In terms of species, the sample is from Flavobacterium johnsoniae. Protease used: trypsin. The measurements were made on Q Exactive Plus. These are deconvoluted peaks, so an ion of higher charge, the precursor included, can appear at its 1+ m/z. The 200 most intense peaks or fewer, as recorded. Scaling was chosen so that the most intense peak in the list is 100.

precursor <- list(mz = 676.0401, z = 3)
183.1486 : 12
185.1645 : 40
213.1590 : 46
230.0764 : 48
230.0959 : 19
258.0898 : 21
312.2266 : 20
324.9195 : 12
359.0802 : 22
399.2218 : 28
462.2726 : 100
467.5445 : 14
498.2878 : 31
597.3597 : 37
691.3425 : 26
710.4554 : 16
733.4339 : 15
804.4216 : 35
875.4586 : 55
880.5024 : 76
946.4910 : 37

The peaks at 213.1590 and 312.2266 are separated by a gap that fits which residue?
The distance between the peaks is 99.0676, which fits the residue mass of valine (V), 99.0684.

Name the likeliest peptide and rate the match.
IVVVDALPC[+57.0215]LAALNDPAFK, 99%

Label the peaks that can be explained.
  462.27 y4
  875.46 y8
  230.08 internal ND
  213.16 b2
  185.16 a2
  597.36 b6
  946.49 y9
  804.42 y7
  399.22 internal VDAL
  691.34 y6
  258.09 internal PC[+57.0215]
  312.23 b3
  230.10 internal PC[+57.0215]-CO

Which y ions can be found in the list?
y4, y6, y7, y8 and y9.

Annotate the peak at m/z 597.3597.
Ion: b6. m/z: 597.3597. Corresponds to the first 6 residues (IVVVDA), charge 1+.